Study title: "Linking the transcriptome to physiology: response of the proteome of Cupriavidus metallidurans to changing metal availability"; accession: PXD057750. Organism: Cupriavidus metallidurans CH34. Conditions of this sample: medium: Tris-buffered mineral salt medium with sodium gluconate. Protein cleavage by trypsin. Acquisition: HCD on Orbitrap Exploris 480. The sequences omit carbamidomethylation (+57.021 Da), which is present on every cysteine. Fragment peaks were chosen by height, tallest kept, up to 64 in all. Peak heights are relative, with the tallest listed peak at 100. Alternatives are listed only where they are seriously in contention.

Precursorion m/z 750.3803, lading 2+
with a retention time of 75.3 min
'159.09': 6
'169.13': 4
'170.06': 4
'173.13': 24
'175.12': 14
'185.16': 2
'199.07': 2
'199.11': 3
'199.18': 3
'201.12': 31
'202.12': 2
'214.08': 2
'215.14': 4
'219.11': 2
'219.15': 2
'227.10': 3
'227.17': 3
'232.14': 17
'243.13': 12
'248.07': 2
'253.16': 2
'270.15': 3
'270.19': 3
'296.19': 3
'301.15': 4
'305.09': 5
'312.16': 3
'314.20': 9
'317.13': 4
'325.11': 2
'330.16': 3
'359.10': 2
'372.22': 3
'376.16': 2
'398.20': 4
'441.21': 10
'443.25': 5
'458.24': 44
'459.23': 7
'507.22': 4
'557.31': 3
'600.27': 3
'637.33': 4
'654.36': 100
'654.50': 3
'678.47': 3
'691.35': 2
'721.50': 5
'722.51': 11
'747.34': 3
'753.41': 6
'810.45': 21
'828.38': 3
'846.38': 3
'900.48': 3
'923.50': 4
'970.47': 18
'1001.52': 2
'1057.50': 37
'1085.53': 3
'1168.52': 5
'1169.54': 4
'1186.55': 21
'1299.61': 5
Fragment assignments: 175.12 [y1], 232.14 [y2], 458.24 [y4], 557.31 [y5], 654.36 [y6], 753.41 [y7], 810.45 [y8], 970.47 [y9], 1057.50 [y10], 1186.55 [y11], 201.12 [b2], 314.20 [b3], 443.25 [b4], 747.34 [b7], 441.21 [y4-NH3], 637.33 [y6-NH3], 1168.52 [y11-H2O], 1169.54 [y11-NH3], 296.19 [b3-H2O], 828.38 [b8-H2O], 173.13 [a2], 199.11 [int(PE-CO)], 199.18 [int(LL-CO)], 215.14 [int(LE-CO)], 227.10 [int(PE)], 227.17 [int(LL)], 243.13 [int(LE)], 248.07 [int(SC)], 305.09 [int(SCG)], 312.16 [int(LES-H2O)], 317.13 [int(CGV)], 330.16 [int(LES)], 202.12 [b2 13C]
Best candidate: SLLESCGVPVPEGR
Reliability: secure, 99%
Close rivals: none
PTMs: only the fixed ones; Elemental formula: C63H106N18O22S; Monoisotopic mass: 1498.7450 Da; Error: +0.7 ppm; Share of listed intensity explained: 80%; Cleavages seen: 11 of 13; Measured neutral mass: 1498.746 Da; Order not shown by the fragments: S1-L2, P11-E12